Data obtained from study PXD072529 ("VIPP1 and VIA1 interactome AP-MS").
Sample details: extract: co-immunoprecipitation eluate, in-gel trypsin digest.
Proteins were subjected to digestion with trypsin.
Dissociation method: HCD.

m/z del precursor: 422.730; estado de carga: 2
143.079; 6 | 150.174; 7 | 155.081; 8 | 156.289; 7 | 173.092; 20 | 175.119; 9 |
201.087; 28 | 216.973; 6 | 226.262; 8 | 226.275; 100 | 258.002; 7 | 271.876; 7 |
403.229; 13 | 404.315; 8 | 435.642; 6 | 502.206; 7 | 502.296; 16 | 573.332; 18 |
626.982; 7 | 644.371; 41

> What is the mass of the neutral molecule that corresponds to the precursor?
The neutral mass is 843.445 Da, from (m/z − 1.00728) × 2.

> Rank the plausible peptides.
{"AEAAVVER": "99%"}

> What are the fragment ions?
y_1 = 175.119; y_3 = 403.229; y_4 = 502.296; y_5 = 573.332; y_6 = 644.371; b_2 = 201.087; a_2 = 173.092; internal-AA = 143.079

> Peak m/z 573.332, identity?
Assignment for m/z 573.332: y_5, i.e. the last 5 residues (AVVER), charge 1+.

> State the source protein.
Uncharacterized protein (CHLRE_17g707900v5, A8IR98, Chlamydomonas reinhardtii), residues 184 to 191.